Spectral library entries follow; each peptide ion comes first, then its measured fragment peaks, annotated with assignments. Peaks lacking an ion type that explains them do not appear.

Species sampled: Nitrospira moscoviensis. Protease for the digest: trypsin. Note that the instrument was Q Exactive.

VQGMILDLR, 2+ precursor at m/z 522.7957
84.04 | 4 imm Q-NH3,
86.10 | 56 imm L/I,
101.07 | 4 imm Q,
104.05 | 6 imm M,
112.09 | 4 imm R-NH3,
158.09 | 6 y1-NH3,
175.12 | 22 y1,
186.09 | 5 int(QG),
189.07 | 3 int(GM),
200.14 | 8 a2,
211.11 | 21 b2-NH3,
228.13 | 31 b2,
271.18 | 5 y2-NH3,
285.15 | 14 b3,
288.20 | 100 y2,
302.15 | 7 int(GMI),
317.13 | 3 int(QGM),
386.20 | 3 y3-NH3,
403.23 | 7 y3,
464.26 | 6 y8-H2O²⁺,
516.31 | 13 y4,
629.40 | 11 y5,
760.43 | 6 y6,
817.45 | 60 y7,
928.49 | 9 y8-NH3
Match confidence: 99%

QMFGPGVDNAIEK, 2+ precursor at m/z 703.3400
102.05 | 4 imm E,
120.08 | 100 imm F,
127.09 | 20 int(GP-CO),
129.10 | 13 y1-H2O,
130.09 | 11 y1-NH3,
147.11 | 21 y1,
155.08 | 24 int(GP),
205.10 | 6 int(FG),
212.10 | 9 int(GPG),
215.14 | 5 int(IE-CO),
230.08 | 6 int(DN),
243.08 | 4 b2-NH3,
243.13 | 3 int(IE),
254.15 | 7 int(PGV),
258.14 | 18 y2-H2O,
276.15 | 16 y2,
301.11 | 13 int(DNA),
369.17 | 10 int(PGVD),
389.24 | 11 y3,
390.15 | 19 b3-NH3,
414.20 | 5 int(DNAI),
447.17 | 12 b4-NH3,
460.27 | 6 y4,
471.75 | 47 y9²⁺,
500.26 | 6 y10²⁺,
544.22 | 4 b5-NH3,
554.25 | 6 int(PGVDNA),
574.31 | 13 y5,
601.24 | 7 b6-NH3,
689.34 | 41 y6,
788.40 | 8 y7,
845.43 | 28 y8,
942.49 | 24 y9,
981.50 | 4 y10-H2O
Match confidence: 99%

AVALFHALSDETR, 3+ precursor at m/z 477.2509
110.07 | 100 imm H,
120.08 | 69 imm F,
143.12 | 100 a2,
171.11 | 32 b2,
175.12 | 47 y1,
242.15 | 9 b3,
276.17 | 18 y2,
356.17 | 9 int(FHA),
405.20 | 13 y3,
464.72 | 19 y8²⁺,
607.26 | 14 y5,
720.35 | 25 y6,
791.38 | 44 y7,
928.43 | 14 y8
Match confidence: 99%